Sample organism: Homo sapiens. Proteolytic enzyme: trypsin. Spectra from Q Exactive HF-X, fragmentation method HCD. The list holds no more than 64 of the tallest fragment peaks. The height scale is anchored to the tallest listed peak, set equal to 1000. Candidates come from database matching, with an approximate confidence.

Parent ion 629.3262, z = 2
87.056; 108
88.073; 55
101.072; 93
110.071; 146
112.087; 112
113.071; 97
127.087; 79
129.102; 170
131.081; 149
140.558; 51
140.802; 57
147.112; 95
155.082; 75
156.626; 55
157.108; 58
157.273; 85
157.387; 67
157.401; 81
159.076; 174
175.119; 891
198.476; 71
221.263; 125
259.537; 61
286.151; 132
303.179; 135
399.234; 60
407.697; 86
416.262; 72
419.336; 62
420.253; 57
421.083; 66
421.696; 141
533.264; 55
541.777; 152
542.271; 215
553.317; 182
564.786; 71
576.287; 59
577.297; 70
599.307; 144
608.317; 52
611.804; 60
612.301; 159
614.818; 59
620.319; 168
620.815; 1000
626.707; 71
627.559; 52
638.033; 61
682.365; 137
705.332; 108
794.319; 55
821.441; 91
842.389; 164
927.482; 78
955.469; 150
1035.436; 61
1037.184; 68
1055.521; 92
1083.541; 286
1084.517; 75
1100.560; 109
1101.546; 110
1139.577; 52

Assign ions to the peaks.
175.12 y1, 303.18 y2, 416.26 y3, 553.32 y4, 682.37 y5, 159.08 b2, 576.29 b5, 705.33 b6, 842.39 b7, 421.70 b7++, 955.47 b8, 1083.54 b9, 542.27 b9++, 157.11 y1-H2O, 286.15 y2-NH3, 399.23 y3-NH3, 821.44 y6-NH3, 541.78 y8-NH3++, 577.30 y9-NH3++, 533.26 b9-H2O++, 131.08 a2, 927.48 a8, 620.32 precursor-H2O++, 620.82 precursor-NH3++, 87.06 immonium N, 101.07 immonium Q, 110.07 immonium H, 112.09 immonium R-NH3

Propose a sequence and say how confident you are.
SANFREHIQR
Probability correct: 0.99